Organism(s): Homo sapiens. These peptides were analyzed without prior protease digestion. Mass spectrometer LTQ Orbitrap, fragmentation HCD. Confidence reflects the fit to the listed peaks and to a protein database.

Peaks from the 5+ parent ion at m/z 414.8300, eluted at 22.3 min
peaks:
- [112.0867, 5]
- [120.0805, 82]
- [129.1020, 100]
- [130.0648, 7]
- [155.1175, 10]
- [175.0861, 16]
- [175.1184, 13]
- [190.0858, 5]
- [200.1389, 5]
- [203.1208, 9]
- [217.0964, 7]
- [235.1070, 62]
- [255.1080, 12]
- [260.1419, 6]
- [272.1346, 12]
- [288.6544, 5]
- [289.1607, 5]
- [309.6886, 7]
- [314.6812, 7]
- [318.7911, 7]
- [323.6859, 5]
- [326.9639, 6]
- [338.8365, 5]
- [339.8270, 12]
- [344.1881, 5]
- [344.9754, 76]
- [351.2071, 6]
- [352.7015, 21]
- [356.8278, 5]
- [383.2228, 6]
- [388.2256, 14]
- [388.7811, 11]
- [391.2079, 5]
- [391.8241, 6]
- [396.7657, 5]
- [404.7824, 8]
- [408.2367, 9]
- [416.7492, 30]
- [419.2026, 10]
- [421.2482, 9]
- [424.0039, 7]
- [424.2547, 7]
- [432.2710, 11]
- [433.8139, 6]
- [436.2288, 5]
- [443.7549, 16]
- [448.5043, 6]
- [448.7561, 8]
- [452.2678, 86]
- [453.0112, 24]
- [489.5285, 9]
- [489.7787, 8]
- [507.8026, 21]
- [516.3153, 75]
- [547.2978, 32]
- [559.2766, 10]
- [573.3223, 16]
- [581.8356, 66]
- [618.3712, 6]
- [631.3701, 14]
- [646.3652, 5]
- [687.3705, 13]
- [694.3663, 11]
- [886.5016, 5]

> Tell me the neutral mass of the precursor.
Applying (m/z − 1.00728) × 5 yields 2069.114 Da.

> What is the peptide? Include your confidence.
{"DFDRFKVMKAKKMRNR": "confident"}

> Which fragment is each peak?
175.1184 y1, 289.1607 y2, 288.6544 y4²⁺, 352.7015 y5²⁺, 416.7492 y6²⁺, 452.2678 y7²⁺, 516.3153 y8²⁺, 581.8356 y9²⁺, 388.2256 y9³⁺, 631.3701 y10²⁺, 421.2482 y10³⁺, 391.8241 y15⁵⁺, 272.1346 y2-NH3, 559.2766 y4-NH3, 687.3705 y5-NH3, 344.1881 y5-NH3²⁺, 408.2367 y6-NH3²⁺, 886.5016 y7-NH3, 443.7549 y7-NH3²⁺, 507.8026 y8-NH3²⁺, 573.3223 y9-NH3²⁺, 235.1070 a2, 200.1389 int KA, 260.1419 int MK, 419.2026 int FDR, 432.2710 int RFK, 547.2978 int DRFK, 112.0867 immonium R-NH3, 120.0805 immonium F